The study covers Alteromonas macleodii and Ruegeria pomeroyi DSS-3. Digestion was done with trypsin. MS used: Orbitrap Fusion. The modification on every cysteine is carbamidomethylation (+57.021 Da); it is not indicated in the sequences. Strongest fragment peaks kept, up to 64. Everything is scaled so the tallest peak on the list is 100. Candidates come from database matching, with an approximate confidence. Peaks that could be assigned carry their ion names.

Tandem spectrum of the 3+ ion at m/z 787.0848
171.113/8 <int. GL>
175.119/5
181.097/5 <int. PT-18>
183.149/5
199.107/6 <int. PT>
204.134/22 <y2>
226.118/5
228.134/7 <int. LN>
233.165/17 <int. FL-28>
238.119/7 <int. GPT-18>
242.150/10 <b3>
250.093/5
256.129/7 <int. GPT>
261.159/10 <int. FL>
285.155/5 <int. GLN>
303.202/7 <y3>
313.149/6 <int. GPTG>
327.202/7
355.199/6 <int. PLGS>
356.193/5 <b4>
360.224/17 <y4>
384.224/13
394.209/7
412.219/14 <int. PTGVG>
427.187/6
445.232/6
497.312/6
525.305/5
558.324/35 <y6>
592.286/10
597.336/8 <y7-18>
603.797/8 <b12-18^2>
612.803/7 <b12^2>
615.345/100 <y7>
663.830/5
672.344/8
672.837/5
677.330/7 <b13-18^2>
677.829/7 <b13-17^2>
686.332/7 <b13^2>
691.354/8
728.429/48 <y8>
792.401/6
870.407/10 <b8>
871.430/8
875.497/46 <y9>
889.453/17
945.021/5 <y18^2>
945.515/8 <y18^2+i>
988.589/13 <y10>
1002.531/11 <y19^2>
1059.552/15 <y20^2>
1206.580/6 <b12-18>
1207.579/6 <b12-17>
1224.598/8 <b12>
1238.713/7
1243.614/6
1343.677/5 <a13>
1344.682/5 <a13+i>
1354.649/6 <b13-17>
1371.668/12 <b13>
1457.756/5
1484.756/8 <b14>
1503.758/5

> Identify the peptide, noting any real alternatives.
AGLNDENRPLGSFLFLGPTGVGK (confidence 0.99)